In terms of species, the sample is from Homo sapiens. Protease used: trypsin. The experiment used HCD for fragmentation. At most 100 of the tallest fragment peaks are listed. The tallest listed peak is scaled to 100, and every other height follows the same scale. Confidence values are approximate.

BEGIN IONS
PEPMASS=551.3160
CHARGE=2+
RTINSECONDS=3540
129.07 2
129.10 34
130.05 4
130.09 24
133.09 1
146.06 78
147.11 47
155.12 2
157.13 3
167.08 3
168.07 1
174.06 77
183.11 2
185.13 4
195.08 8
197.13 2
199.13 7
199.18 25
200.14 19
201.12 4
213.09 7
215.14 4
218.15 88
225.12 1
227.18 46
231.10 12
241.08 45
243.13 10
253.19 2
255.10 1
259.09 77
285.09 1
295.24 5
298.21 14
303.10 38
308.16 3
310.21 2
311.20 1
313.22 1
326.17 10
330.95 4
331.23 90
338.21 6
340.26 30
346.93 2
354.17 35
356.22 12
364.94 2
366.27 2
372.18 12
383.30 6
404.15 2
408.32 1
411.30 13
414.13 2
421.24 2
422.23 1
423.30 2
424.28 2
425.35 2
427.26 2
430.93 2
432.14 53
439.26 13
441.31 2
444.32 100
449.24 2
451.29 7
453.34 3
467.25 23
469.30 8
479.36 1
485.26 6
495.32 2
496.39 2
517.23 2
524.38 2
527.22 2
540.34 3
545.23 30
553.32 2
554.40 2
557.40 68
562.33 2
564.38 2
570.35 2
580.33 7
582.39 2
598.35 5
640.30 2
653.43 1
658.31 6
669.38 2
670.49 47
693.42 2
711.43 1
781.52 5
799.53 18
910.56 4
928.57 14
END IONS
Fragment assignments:
- 147.11: y1+
- 218.15: y2+
- 331.23: y3+
- 444.32: y4+
- 557.40: y5+
- 670.49: y6+
- 799.53: y7+
- 928.57: y8+
- 174.06: b1+
- 303.10: b2+
- 432.14: b3+
- 545.23: b4+
- 658.31: b5+
- 129.10: y1-H2O+
- 130.09: y1-NH3+
- 200.14: y2-H2O+
- 201.12: y2-NH3+
- 313.22: y3-H2O+
- 781.52: y7-H2O+
- 910.56: y8-H2O+
- 285.09: b2-H2O+
- 414.13: b3-H2O+
- 527.22: b4-H2O+
- 640.30: b5-H2O+
- 146.06: a1+
- 404.15: a3+
- 517.23: a4+
- 157.13: internal-LA-CO
- 185.13: internal-LA
- 199.18: internal-LL-CO
- 215.14: internal-EL-CO
- 225.12: internal-EL-H2O
- 227.18: internal-LL
- 231.10: internal-EE-CO
- 241.08: internal-EE-H2O
- 243.13: internal-EL
- 259.09: internal-EE
- 298.21: internal-LLA
- 338.21: internal-ELL-H2O
- 340.26: internal-LLL
- 354.17: internal-EEL-H2O
- 356.22: internal-ELL
- 372.18: internal-EEL
- 411.30: internal-LLLA
- 453.34: internal-LLLL
- 469.30: internal-ELLL
- 485.26: internal-EELL
Candidate sequences:
* [+42.0106]-MEELLLLAK (99%)
Chemical formula: C50H88N10O15S; Calculated monoisotopic mass: 1100.6151 Da; Precursor error: +2.1 ppm; Species: Homo sapiens; Observed mass: 1100.617 Da